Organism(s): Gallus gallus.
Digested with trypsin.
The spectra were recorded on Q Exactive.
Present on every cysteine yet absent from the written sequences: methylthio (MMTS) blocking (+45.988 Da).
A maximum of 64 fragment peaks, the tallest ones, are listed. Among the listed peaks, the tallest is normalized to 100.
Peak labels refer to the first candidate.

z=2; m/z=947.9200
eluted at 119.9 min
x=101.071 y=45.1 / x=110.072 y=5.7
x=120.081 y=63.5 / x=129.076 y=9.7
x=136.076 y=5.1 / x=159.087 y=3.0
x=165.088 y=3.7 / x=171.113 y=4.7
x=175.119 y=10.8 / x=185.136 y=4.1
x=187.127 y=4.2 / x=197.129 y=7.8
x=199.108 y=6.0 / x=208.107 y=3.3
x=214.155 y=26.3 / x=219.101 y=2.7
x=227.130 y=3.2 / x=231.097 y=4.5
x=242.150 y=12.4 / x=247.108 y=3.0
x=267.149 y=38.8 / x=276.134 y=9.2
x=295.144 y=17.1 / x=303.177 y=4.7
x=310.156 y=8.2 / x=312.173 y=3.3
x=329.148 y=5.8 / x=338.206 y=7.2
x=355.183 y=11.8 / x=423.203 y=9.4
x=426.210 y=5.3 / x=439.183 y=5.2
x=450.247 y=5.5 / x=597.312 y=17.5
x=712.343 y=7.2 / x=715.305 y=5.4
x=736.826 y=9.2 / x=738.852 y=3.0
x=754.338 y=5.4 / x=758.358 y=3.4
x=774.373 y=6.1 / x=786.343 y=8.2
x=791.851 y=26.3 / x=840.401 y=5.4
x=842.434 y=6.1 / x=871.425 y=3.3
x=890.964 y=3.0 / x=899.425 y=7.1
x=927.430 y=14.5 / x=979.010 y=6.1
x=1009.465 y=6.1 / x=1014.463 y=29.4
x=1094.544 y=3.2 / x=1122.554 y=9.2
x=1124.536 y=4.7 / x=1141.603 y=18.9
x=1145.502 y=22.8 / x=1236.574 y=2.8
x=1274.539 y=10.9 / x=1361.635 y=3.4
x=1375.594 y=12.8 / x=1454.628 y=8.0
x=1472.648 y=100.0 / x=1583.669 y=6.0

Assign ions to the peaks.
  175.119 y1
  303.177 y2
  450.247 y3
  597.312 y4
  712.343 y5
  840.401 y6
  927.430 y7
  1014.463 y8
  1145.502 y9
  1274.539 y10
  1375.594 y11
  1472.648 y12
  736.826 y12^2+
  295.144 b2
  423.203 b3
  1454.628 y12-H2O
  1583.669 y13-NH3
  791.851 y13-H2O^2+
  267.149 a2
  171.113 internal PT-CO
  199.108 internal PT
  231.097 internal TE
  276.134 internal FQ
  101.071 immonium Q
  120.081 immonium F

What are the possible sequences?
FFQPTEMSSQDFFQR (0.90)

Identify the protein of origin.
AP-2 complex subunit alpha (AP2A2, A0A1D5NV94), residues 852 to 866; it is shared, with other genes numbering 1.